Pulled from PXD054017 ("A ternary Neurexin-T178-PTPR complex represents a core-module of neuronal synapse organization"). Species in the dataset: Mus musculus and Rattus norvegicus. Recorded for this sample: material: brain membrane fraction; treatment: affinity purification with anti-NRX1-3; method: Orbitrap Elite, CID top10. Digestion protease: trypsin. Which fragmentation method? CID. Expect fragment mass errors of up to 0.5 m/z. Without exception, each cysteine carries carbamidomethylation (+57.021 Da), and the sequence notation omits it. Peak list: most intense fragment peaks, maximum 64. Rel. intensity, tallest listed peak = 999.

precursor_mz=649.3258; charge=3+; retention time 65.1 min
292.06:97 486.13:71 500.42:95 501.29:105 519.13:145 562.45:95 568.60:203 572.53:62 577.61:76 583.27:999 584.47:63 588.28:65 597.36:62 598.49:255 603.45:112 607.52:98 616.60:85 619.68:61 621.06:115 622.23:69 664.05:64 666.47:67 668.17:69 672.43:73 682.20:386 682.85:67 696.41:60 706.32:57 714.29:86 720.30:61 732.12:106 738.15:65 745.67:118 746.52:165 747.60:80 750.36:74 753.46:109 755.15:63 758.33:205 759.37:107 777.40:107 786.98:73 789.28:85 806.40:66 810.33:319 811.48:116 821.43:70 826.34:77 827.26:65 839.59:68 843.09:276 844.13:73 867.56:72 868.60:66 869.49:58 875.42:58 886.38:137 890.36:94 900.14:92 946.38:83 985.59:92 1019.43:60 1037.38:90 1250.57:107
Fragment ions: 292.06 [y5²⁺] | 519.13 [b9²⁺] | 568.60 [b10²⁺] | 583.27 [y5] | 588.28 [b11-H2O²⁺] | 597.36 [b11²⁺] | 682.20 [b13²⁺] | 696.41 [y6] | 753.46 [y7] | 777.40 [b7] | 810.33 [y8] | 811.48 [y8 13C] | 886.38 [b17²⁺] | 890.36 [b8] | 900.14 [y17-H2O²⁺] | 1019.43 [b9-H2O] | 1037.38 [b9] | 1250.57 [b12]
Assignment: EM(ox)QVASDLFVGGIPPDVR
ID confidence: probable
Lower-ranked matches: n/a
Modifications: oxidation on M2
Formula: C85H136N22O28S
Bond coverage: 8 of 17
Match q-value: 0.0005